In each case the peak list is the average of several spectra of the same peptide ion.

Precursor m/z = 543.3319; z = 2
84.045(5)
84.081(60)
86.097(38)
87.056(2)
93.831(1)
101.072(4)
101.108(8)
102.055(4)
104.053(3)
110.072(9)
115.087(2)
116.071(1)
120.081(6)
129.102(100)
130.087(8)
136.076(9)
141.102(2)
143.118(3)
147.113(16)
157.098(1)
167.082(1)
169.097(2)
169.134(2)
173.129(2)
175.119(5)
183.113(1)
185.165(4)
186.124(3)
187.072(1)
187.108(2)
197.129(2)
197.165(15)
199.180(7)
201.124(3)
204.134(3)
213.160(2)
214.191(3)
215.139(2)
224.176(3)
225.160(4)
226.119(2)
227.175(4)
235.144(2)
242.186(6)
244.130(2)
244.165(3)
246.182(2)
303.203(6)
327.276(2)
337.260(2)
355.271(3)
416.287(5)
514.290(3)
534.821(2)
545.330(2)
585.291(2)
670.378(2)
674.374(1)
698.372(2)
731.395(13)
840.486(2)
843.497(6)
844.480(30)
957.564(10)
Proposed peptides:
1. KIIGEQ[+0.9840]LGVK [99%]
Calculated mass: 1084.6492 Da; Intensity explained: 73%; Bonds covered: 9 of 9; From protein: Acyl carrier protein (acpP, P0A6A8); Protein positions: 10-19
What each peak is:
* 129.102 = y1-H2O
* 84.081 = Imm-K-NH3
* 86.097 = Imm-L/I
* 844.480 = y8
* 147.113 = y1
* 731.395 = y7
* 957.564 = y9
* 130.087 = y1-NH3
* 101.108 = a1
* 242.186 = b2
* 303.203 = y3
* 416.287 = y4
* 84.045 = Imm-E-H2O
* 102.055 = Imm-E
* 225.160 = b2-NH3
* 224.176 = b2-H2O
* 214.191 = a2
* 355.271 = b3
* 545.330 = y5
* 534.821 = parent-NH3²⁺
* 670.378 = b6
* 840.486 = b8
* 246.182 = y2
* 337.260 = b3-H2O
* 327.276 = a3
* 674.374 = y6

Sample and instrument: Material from Escherichia coli was analysed. Note that fragmentation was by HCD.